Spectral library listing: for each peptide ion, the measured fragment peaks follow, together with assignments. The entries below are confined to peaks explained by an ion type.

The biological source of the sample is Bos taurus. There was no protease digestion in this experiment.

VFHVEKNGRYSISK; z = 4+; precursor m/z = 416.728
110.071 10 Imm-H
120.080 13 Imm-F
129.102 16 y1-H2O
130.086 7 y1-NH3
147.112 8 y1
201.123 2 int(SI)
209.139 7 int(HV-CO)
216.134 4 y2-H2O
219.149 8 a2
234.144 11 y2
237.134 6 int(HV)
257.139 8 int(FH-CO)
285.134 26 int(FH)
384.202 12 b3
631.844 2 y11-H2O(2+)
709.379 3 y12(2+)
810.446 7 y7
906.476 3 y8-H2O
907.476 3 y8-H2O iso1
924.488 18 y8
1052.578 17 y9
1163.613 9 y10-H2O
1181.621 30 y10
1263.673 7 y11-NH3
1280.692 65 y11
1317.664 5 b11
1400.713 15 y12-NH3
1417.748 100 y12
1546.800 8 y13-H2O
1564.817 72 y13
How sure: 99%